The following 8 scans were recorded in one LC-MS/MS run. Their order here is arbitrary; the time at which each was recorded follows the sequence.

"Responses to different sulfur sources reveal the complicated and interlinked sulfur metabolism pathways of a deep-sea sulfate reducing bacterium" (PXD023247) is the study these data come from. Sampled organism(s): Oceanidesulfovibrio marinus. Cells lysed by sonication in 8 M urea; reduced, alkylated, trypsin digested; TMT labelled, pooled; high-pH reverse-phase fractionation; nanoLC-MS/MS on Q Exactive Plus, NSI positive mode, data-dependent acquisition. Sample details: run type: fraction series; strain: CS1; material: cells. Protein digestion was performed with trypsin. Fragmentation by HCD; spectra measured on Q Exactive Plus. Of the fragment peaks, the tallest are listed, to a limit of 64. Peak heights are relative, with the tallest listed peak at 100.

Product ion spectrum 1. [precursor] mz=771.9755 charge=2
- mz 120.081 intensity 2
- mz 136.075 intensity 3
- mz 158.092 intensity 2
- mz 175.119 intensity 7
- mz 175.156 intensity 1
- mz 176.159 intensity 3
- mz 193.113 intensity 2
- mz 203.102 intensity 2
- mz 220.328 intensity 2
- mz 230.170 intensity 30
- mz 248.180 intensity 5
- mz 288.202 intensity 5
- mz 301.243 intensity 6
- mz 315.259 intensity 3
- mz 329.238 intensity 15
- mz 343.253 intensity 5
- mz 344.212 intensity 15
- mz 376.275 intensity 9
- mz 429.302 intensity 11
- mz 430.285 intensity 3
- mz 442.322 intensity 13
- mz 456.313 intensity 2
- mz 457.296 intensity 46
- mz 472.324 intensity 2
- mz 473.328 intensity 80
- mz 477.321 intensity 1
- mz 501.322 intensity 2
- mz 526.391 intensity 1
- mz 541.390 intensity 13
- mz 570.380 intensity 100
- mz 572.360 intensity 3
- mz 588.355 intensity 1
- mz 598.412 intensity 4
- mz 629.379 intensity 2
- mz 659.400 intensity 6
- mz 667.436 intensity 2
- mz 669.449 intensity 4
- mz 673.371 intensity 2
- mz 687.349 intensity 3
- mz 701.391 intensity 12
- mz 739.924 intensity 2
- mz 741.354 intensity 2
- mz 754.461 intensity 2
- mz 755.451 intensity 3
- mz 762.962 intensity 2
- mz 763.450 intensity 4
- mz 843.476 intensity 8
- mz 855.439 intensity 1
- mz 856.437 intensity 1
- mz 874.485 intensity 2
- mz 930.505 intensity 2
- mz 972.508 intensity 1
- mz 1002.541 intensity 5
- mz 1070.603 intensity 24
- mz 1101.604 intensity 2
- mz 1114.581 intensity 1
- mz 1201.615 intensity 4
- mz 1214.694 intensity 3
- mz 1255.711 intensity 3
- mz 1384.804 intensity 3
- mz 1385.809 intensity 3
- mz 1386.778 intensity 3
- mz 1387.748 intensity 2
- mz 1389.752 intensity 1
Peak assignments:
- 230.170: tag ion
- 301.243: a1
- 329.238: b1
- 376.275: y1
- 442.322: b2
- 473.328: y2
- 541.390: b3
- 588.355: y3
- 598.412: b4
- 669.449: b5
- 762.962: precursor-H2O(2+)
- 763.450: precursor-NH3(2+)
- 874.485: y6
- 1002.541: y8
- 1070.603: b9
- 1101.604: y9
- 1214.694: y10
Plausible peptides:
1. (+229.16)-VLVGATGQDPK(+229.16), probability 0.90
tR = 30.9 min

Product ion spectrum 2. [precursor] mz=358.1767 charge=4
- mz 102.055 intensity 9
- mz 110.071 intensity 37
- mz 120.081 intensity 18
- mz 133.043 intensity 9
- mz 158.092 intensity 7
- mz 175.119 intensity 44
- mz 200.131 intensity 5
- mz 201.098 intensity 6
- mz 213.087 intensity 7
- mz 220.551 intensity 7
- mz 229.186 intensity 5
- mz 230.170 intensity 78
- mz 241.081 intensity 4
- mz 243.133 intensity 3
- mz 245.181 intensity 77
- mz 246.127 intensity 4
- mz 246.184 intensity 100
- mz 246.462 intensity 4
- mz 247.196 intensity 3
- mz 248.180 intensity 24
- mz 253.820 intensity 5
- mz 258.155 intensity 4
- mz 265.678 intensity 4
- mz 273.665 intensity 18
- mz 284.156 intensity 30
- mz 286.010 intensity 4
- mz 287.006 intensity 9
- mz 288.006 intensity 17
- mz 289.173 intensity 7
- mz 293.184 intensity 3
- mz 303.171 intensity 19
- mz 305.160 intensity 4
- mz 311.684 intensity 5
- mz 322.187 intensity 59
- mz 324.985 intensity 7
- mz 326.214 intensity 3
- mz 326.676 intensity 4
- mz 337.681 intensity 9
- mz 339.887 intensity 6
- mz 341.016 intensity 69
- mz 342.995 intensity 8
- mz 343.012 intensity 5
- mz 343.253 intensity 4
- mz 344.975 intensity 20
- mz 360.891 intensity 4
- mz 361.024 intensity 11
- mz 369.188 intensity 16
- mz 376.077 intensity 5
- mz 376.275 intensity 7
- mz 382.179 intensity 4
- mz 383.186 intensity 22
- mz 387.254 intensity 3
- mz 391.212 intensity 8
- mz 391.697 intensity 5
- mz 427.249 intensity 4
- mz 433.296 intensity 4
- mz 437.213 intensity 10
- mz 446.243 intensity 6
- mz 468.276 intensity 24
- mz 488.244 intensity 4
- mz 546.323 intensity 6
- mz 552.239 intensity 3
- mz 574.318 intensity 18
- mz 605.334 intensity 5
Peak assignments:
- 110.071: Imm-H
- 120.081: Imm-F
- 133.043: Imm-C(cam)
- 158.092: y1-NH3
- 175.119: y1
- 230.170: tag ion
- 303.171: b3(2+)
- 305.160: y2-NH3
- 322.187: y2
- 383.186: b4(2+)
- 437.213: y3
- 468.276: b2
- 552.239: y4
- 605.334: b3
Plausible peptides:
1. (+229.16)-THHC(+57.02)IDDFR, probability 0.99
tR = 10.8 min

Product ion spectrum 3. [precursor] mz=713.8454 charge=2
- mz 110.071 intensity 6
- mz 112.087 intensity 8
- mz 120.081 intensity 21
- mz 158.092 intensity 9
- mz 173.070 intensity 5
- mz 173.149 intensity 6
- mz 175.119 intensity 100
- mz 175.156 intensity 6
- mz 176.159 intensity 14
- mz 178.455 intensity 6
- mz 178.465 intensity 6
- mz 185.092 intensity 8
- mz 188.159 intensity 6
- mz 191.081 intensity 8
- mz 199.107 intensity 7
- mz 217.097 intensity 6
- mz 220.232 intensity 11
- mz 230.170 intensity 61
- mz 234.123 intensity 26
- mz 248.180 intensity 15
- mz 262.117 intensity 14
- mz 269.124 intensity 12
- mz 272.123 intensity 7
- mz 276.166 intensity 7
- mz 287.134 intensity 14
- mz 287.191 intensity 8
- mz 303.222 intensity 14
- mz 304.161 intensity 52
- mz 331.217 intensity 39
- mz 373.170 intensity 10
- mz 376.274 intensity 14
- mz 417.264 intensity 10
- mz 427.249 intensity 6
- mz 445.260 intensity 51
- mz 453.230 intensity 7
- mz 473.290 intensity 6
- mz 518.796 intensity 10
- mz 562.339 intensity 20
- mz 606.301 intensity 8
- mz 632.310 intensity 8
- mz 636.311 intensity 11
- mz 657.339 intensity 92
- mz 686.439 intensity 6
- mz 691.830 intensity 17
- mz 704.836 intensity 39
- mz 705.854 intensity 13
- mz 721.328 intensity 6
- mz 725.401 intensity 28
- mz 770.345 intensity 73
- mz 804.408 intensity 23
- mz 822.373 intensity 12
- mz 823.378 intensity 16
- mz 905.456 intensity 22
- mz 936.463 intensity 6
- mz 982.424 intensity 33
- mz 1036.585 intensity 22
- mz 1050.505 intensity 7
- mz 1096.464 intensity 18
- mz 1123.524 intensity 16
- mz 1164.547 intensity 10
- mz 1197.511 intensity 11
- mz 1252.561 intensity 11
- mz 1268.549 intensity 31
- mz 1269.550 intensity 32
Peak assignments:
- 112.087: Imm-R-NH3
- 120.081: Imm-F
- 158.092: y1-NH3
- 175.119: y1
- 230.170: tag ion
- 287.134: y2-NH3
- 303.222: a1
- 304.161: y2
- 331.217: b1
- 417.264: a2
- 427.249: b2-H2O
- 445.260: b2
- 657.339: b4
- 704.836: precursor-H2O(2+)
- 770.345: y5
- 804.408: b5
- 905.456: b6
- 982.424: y7
- 1096.464: y8
- 1123.524: b7
- 1252.561: b8
Plausible peptides:
1. (+229.16)-TNPDFTW(+31.99)ER, probability 0.90
tR = 21.3 min

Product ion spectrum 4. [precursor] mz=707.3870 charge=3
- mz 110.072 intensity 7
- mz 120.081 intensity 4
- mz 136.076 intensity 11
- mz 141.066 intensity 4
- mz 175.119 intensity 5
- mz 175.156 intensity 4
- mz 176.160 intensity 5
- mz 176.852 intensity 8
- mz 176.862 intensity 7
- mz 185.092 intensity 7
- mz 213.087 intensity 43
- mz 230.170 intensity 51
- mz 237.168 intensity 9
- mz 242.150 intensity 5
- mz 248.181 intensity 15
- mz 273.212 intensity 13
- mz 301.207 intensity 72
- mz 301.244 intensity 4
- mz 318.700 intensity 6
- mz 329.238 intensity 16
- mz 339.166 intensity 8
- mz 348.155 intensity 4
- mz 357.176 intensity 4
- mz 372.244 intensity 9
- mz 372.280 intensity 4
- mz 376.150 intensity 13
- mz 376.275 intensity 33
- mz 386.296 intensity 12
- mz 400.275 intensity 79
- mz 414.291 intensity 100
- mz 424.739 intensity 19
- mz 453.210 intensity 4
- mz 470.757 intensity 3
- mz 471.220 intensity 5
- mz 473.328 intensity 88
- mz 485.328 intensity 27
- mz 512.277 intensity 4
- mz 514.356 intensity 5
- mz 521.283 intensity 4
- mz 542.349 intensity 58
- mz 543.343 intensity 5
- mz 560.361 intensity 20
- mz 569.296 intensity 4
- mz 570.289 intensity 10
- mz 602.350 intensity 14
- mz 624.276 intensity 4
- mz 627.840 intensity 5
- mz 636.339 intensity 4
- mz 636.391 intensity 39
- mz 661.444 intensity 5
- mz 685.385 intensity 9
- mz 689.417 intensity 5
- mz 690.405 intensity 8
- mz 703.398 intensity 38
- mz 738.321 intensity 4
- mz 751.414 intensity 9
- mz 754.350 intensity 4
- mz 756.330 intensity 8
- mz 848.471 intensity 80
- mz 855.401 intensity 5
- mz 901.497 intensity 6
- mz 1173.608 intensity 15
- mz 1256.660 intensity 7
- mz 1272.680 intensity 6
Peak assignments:
- 136.076: Imm-Y
- 185.092: int PD-CO
- 213.087: int PD
- 230.170: tag ion
- 237.168: y2(2+)
- 301.244: a1
- 318.700: y3(2+)
- 329.238: b1
- 357.176: int TPTG
- 372.280: a2
- 376.150: int PDY
- 376.275: y1
- 400.275: b2
- 424.739: y5(2+)
- 471.220: int PTGTN
- 473.328: y2
- 570.289: int PTGTNV
- 602.350: b3
- 636.391: y3
- 685.385: b4-H2O
- 703.398: b4
- 751.414: y4
- 848.471: y5
- 901.497: b6
- 1173.608: b9
- 1272.680: b10
Plausible peptides:
1. (+229.16)-VAW(+15.99)TPTGTNVPDYPK(+229.16), probability 0.90
tR = 38.0 min

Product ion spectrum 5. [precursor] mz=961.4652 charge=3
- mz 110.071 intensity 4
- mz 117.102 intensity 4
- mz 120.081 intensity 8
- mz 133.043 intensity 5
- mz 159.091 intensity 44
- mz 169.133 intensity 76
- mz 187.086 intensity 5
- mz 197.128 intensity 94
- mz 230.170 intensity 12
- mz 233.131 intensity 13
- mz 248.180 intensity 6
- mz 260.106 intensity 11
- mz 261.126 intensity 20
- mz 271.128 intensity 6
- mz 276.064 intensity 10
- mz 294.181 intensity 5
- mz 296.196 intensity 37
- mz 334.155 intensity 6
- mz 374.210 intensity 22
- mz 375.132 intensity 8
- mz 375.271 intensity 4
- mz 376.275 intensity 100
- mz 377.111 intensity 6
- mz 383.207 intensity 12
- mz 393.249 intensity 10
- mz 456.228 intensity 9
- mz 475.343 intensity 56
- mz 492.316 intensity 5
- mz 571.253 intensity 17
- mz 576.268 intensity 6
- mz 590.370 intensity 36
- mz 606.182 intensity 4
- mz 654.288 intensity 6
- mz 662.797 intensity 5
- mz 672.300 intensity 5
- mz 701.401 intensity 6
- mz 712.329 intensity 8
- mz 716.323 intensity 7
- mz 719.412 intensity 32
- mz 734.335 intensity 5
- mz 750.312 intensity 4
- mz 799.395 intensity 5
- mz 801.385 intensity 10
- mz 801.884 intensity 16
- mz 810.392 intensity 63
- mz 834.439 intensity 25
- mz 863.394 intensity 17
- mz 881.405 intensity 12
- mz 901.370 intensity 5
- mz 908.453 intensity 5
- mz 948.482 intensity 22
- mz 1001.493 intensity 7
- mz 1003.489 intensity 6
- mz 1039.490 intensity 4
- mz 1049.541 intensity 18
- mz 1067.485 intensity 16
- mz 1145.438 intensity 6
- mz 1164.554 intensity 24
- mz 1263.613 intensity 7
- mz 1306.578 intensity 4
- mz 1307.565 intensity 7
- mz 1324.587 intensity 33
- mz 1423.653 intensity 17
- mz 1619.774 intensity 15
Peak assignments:
- 120.081: Imm-F
- 133.043: Imm-C(cam)
- 159.091: Imm-W
- 197.128: b2-CH4SO
- 230.170: tag ion
- 233.131: a2
- 260.106: int VC(+57.02)
- 261.126: b2
- 276.064: int C(+57.02)D
- 294.181: int PVP
- 296.196: int VPV
- 334.155: int FW
- 374.210: b3
- 375.132: int VC(+57.02)D
- 376.275: y1
- 377.111: int C(+57.02)DT
- 383.207: int WPV
- 393.249: int PVPV
- 456.228: int PVVC(+57.02)
- 475.343: y2
- 492.316: int PVPVV
- 571.253: int PVVC(+57.02)D
- 576.268: b5
- 590.370: y3
- 654.288: y9-NH3(2+)
- 662.797: y9(2+)
- 672.300: int PVVC(+57.02)DT
- 701.401: y4-H2O
- 712.329: y10(2+)
- 716.323: b7-H2O
- 719.412: y4
- 734.335: b7
- 801.385: y12-H2O(2+)
- 801.884: y12-NH3(2+)
- 810.392: y12(2+)
- 834.439: y5
- 863.394: b8-H2O
- 881.405: b8
- 908.453: y14(2+)
- 948.482: y6
- 1001.493: y15(2+)
- 1003.489: b9-CH4SO
- 1039.490: a9
- 1067.485: b9
- 1263.613: b11
- 1306.578: y9-H2O
- 1307.565: y9-NH3
- 1324.587: y9
- 1423.653: y10
- 1619.774: y12
Plausible peptides:
1. M(+15.99)LLSDGTFWPVPVVC(+57.02)DTNDEDVK(+229.16), probability 0.99
tR = 54.8 min

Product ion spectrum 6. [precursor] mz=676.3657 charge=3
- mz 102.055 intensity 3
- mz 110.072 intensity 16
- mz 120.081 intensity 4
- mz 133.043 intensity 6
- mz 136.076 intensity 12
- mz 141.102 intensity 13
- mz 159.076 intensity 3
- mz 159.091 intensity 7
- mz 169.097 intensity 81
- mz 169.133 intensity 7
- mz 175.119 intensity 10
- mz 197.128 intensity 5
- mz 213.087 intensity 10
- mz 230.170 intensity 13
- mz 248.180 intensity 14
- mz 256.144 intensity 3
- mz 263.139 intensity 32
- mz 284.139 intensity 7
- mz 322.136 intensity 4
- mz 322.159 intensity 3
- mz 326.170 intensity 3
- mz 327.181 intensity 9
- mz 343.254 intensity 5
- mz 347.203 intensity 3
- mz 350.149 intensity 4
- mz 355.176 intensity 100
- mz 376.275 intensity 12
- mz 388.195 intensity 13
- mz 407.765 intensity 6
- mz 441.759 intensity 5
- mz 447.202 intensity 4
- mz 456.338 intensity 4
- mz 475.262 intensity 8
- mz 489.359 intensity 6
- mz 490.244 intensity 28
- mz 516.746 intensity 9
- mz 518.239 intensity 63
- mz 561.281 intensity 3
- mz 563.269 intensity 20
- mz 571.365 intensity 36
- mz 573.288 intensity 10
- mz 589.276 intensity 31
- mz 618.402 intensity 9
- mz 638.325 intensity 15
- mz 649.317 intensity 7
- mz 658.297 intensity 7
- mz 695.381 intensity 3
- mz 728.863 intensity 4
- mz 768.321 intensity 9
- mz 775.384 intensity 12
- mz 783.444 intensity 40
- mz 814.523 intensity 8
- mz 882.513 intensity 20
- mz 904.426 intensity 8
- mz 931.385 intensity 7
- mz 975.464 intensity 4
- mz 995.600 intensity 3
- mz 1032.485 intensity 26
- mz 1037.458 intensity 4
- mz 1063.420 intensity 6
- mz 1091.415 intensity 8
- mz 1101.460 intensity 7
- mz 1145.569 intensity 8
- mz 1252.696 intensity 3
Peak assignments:
- 102.055: Imm-E
- 110.072: Imm-H
- 136.076: Imm-Y
- 175.119: y1
- 230.170: tag ion
- 326.170: int LDP
- 343.254: b1
- 347.203: y3
- 388.195: y6(2+)
- 456.338: b2
- 475.262: y4
- 516.746: y9(2+)
- 571.365: b3
- 573.288: y10(2+)
- 638.325: y5
- 695.381: b11(2+)
- 728.863: y13(2+)
- 775.384: y6
- 783.444: b5
- 882.513: b6
- 904.426: y7
- 975.464: y8
- 995.600: b7
- 1032.485: y9
- 1145.569: y10
- 1252.696: b10
Plausible peptides:
1. (+229.16)-ILDPN(+0.98)VLGAEHYQTAR, probability 0.98
tR = 40.0 min

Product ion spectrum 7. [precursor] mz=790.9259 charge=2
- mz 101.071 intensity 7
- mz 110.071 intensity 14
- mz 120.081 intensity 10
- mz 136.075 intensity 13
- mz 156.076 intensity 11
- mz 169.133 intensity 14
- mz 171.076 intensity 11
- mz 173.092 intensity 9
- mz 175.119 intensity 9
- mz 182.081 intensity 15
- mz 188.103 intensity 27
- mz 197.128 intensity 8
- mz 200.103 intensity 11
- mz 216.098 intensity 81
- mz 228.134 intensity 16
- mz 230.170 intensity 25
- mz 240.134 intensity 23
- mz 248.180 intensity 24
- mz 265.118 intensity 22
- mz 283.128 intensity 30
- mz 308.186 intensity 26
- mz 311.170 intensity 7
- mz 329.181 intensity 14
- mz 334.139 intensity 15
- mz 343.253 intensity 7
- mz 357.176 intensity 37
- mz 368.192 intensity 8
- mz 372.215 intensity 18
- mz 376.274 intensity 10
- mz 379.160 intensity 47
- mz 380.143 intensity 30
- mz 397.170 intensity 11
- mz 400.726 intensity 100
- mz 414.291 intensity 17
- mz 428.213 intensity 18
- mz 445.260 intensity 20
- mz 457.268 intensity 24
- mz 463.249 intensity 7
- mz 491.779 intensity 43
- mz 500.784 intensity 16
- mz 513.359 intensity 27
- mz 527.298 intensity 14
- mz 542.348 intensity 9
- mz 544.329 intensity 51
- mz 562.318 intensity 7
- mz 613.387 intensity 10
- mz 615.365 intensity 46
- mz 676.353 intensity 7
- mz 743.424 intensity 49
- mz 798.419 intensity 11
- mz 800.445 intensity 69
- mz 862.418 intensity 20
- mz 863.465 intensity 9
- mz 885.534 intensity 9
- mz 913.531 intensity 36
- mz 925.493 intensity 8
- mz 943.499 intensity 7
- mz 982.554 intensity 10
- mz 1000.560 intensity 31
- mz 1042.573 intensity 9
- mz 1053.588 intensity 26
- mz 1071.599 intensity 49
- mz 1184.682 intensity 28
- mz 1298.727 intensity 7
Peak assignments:
- 101.071: Imm-Q
- 136.075: Imm-Y
- 182.081: y1
- 188.103: int NT-CO
- 200.103: int AQ
- 216.098: int NT
- 228.134: int IN
- 230.170: tag ion
- 265.118: y2-H2O
- 283.128: y2
- 311.170: int INT-H2O
- 329.181: int INT
- 379.160: y3-H2O
- 380.143: y3-NH3
- 397.170: y3
- 445.260: b3
- 544.329: b4
- 615.365: b5
- 743.424: b6
- 800.445: b7
- 885.534: a8
- 913.531: b8
- 982.554: b9-H2O
- 1000.560: b9
- 1053.588: b10-H2O
- 1071.599: b10
- 1184.682: b11
- 1298.727: b12
Plausible peptides:
1. (+229.16)-SGAVAQGLSAINTY, probability 0.99
tR = 40.6 min

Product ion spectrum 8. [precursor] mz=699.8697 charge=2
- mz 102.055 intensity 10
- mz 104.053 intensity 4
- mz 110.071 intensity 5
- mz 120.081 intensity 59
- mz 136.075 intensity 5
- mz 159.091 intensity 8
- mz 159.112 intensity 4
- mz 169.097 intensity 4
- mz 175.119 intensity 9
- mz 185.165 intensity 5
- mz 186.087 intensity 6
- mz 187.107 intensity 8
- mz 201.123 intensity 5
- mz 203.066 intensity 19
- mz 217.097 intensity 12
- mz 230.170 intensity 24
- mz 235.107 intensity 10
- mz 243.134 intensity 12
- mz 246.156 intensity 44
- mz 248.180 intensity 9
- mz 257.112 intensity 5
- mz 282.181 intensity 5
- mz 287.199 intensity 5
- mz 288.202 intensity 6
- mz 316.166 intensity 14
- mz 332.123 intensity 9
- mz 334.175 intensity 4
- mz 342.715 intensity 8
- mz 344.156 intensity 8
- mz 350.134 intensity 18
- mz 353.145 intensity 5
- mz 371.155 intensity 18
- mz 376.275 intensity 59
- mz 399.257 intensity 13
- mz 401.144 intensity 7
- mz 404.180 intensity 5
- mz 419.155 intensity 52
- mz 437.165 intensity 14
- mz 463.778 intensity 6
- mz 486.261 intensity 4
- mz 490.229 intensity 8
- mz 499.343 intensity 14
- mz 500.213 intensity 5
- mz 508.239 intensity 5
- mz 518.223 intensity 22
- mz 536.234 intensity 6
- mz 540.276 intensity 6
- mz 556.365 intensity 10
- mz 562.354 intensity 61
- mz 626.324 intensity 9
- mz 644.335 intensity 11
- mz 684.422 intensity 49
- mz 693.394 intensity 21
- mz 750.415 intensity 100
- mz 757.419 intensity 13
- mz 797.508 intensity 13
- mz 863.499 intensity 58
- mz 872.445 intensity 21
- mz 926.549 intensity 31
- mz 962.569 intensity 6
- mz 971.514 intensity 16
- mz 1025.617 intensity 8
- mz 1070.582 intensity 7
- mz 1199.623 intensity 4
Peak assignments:
- 104.053: Imm-M
- 120.081: Imm-F
- 159.091: Imm-W
- 159.112: int SV-CO
- 169.097: int SV-H2O
- 187.107: int SV
- 203.066: b2
- 217.097: int FS-H2O
- 230.170: tag ion
- 235.107: int FS
- 316.166: int FSV-H2O
- 332.123: b3-H2O
- 334.175: int FSV
- 350.134: b3
- 376.275: y1
- 419.155: b4-H2O
- 437.165: b4
- 508.239: a5
- 518.223: b5-H2O
- 536.234: b5
- 562.354: y2
- 693.394: y3
- 750.415: y4
- 863.499: y5
- 962.569: y6
Plausible peptides:
1. SDFSVIGMWK(+229.16), probability 0.99
tR = 48.9 min